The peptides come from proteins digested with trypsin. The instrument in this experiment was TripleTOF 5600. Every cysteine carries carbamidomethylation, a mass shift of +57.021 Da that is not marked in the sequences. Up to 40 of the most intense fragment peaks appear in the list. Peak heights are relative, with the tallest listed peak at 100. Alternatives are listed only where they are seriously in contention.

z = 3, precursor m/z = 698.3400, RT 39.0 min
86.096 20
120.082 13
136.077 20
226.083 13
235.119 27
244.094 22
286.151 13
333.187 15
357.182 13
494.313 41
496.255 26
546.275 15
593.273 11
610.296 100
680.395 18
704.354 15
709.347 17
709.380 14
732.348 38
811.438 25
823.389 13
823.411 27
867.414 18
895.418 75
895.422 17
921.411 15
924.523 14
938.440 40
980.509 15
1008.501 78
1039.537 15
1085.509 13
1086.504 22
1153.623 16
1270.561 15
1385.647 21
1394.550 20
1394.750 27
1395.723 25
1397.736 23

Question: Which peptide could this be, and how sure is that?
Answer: ERPYWYLFDNVNYTGR
Estimated probability: 99%

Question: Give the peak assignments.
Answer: 333.187 y3, 496.255 y4, 610.296 y5, 823.411 y7, 938.440 y8, 1085.509 y9, 286.151 b2, 546.275 b4, 732.348 b5, 895.418 b6, 1008.501 b7, 593.273 y5-NH3, 921.411 y8-NH3, 895.422 y14-H2O^2+, 704.354 a5, 980.509 a7, 86.096 Imm-L/I, 120.082 Imm-F, 136.077 Imm-Y
Further peaks fit a co-eluting peptide: NELDLMWPHLK, 2+, precursor 698.36. Ions: 244.094 b2, 494.313 y4, 680.395 y5, 811.438 y6, 924.523 y7